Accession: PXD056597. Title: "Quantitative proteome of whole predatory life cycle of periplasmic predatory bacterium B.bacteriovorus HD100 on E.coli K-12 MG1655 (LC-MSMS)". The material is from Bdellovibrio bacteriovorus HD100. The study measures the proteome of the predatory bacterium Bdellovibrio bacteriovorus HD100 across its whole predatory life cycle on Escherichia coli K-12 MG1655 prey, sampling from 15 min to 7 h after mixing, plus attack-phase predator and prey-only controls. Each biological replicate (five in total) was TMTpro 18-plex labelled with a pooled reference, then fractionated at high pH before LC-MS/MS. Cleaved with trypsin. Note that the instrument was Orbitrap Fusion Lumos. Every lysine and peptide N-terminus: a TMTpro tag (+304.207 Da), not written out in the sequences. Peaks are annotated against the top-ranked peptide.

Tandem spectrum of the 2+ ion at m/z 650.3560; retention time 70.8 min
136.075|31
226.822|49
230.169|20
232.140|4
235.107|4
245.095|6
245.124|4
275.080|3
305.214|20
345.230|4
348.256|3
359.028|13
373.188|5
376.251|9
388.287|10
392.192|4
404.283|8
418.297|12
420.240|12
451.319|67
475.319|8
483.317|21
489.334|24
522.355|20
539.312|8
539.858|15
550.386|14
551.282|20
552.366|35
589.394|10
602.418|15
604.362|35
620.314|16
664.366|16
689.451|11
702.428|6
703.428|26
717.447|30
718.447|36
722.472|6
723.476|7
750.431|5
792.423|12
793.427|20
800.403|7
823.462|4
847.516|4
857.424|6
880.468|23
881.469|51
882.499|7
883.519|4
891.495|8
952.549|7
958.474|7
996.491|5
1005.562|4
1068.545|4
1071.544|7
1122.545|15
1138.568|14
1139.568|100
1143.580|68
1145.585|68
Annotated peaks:
y(7)	880.468
b(1) +D	420.240
b(2) +M	551.282
b(3) +I	664.366
b(4) +Q	792.423
b(5) +V	891.495
y(2)-NH3	245.124
y(3)-NH3	392.192
tag ion	305.214
Possible sequences:
  DMIQVFSR: 90%
Calculated mass: 1298.6977 Da
Mass error: -0.2 ppm
Matched intensity: 11%
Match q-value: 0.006
Protein: Right handed beta helix domain-containing protein (Bd1141, Q6MNU3)
Protein's organism: Bdellovibrio bacteriovorus
Precursor neutral mass: 1298.697 Da
Order not shown by the fragments: F6-R8